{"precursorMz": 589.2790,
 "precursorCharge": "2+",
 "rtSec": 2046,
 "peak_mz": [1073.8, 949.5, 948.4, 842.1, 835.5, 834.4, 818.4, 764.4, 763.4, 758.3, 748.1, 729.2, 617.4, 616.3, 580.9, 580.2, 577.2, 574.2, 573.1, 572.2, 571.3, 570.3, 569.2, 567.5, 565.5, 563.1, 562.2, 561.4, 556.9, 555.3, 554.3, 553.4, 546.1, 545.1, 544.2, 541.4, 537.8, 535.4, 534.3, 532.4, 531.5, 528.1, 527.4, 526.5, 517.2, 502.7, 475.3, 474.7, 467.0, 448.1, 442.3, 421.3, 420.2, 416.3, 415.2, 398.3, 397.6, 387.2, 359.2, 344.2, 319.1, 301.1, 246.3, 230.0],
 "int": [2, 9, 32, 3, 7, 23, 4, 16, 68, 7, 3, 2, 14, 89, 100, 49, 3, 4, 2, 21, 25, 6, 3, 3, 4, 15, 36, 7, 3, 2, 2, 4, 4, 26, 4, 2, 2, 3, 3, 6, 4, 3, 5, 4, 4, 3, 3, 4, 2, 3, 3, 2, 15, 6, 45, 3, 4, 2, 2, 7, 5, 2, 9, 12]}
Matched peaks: y3 (319.1); y4 (420.2); y6 (616.3); y7 (763.4); y8 (834.4); y9 (948.4); b2 (230.0); b3 (344.2); b4 (415.2); b5 (562.2); b7 (758.3); y3-H2O (301.1); b5-H2O (544.2); b5-NH3 (545.1); p-H2O^2 (580.2); b4 M+1 (416.3); y4 M+1 (421.3); b5-NH3 M+1 (546.1); b5 M+1 (563.1); y6 M+1 (617.4); y7 M+1 (764.4); y8 M+1 (835.5); y9 M+1 (949.5)
Peptide: NDNAFPVTGDK (confidence 99%)
Mods: none
Precursor mass error: +2.0 ppm
Intensity explained: 64%
Taxon: Butyrivibrio fibrisolvens
Precursor neutral mass: 1176.543 Da
Order not shown by the fragments: N1-D2, P6-V7, G9-K11

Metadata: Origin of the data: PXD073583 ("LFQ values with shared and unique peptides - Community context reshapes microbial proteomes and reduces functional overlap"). Experimental condition: medium: YCFA medium. Protease: trypsin. Fragmentation = CID. MS2 resolution: low (0.5 m/z tolerance).